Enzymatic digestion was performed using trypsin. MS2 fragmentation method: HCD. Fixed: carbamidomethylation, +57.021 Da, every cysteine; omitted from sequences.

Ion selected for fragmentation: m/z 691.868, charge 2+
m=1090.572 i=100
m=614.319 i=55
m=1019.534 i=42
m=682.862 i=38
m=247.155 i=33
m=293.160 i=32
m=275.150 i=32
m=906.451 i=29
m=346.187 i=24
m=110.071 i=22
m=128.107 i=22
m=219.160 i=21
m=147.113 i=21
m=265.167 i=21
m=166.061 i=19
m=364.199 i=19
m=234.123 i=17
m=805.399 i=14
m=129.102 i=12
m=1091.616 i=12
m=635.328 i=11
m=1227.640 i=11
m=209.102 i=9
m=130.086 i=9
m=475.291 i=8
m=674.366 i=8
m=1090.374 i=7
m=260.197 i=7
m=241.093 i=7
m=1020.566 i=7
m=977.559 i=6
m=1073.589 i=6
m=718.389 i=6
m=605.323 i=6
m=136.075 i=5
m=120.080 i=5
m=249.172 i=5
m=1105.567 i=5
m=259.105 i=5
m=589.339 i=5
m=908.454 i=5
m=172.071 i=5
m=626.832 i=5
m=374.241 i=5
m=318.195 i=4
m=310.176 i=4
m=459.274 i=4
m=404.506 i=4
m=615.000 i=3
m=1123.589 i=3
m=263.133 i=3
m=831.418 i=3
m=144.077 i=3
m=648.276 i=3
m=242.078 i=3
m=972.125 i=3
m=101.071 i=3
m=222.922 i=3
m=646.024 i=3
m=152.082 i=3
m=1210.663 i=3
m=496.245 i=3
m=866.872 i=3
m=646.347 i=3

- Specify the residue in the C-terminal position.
  Lysine, K.

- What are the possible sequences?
  1. (ac)-IHALTSENTNLK [99%]

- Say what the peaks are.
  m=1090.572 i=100 y10
m=614.319 i=55 y11++
m=1019.534 i=42 y9
m=682.862 i=38 prec-H2O++
m=247.155 i=33 unknown
m=293.160 i=32 b2
m=275.150 i=32 b2-H2O
m=906.451 i=29 y8
m=346.187 i=24 b3-H2O
m=110.071 i=22 Imm-H
m=128.107 i=22 a1
m=219.160 i=21 unknown
m=147.113 i=21 y1
m=265.167 i=21 a2
m=166.061 i=19 unknown
m=364.199 i=19 b3
m=234.123 i=17 unknown
m=805.399 i=14 y7
m=129.102 i=12 y1-H2O
m=1091.616 i=12 unknown
m=635.328 i=11 unknown
m=1227.640 i=11 y11
m=209.102 i=9 int(HA)
m=130.086 i=9 y1-NH3
m=475.291 i=8 y4
m=674.366 i=8 unknown
m=1090.374 i=7 unknown
m=260.197 i=7 y2
m=241.093 i=7 unknown
m=1020.566 i=7 unknown
m=977.559 i=6 unknown
m=1073.589 i=6 unknown
m=718.389 i=6 unknown
m=605.323 i=6 y11-H2O++
m=136.075 i=5 unknown
m=120.080 i=5 unknown
m=249.172 i=5 unknown
m=1105.567 i=5 unknown
m=259.105 i=5 unknown
m=589.339 i=5 y5
m=908.454 i=5 b8
m=172.071 i=5 unknown
m=626.832 i=5 unknown
m=374.241 i=5 y3
m=318.195 i=4 unknown
m=310.176 i=4 unknown
m=459.274 i=4 b4-H2O
m=404.506 i=4 unknown
m=615.000 i=3 unknown
m=1123.589 i=3 unknown
m=263.133 i=3 unknown
m=831.418 i=3 unknown
m=144.077 i=3 unknown
m=648.276 i=3 unknown
m=242.078 i=3 unknown
m=972.125 i=3 unknown
m=101.071 i=3 unknown
m=222.922 i=3 unknown
m=646.024 i=3 unknown
m=152.082 i=3 unknown
m=1210.663 i=3 unknown
m=496.245 i=3 b9-H2O++
m=866.872 i=3 unknown
m=646.347 i=3 unknown

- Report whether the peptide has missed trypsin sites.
  None present.

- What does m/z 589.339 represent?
  The signal at m/z 589.339 corresponds to y5, namely the last 5 residues (NTNLK), charge 1+.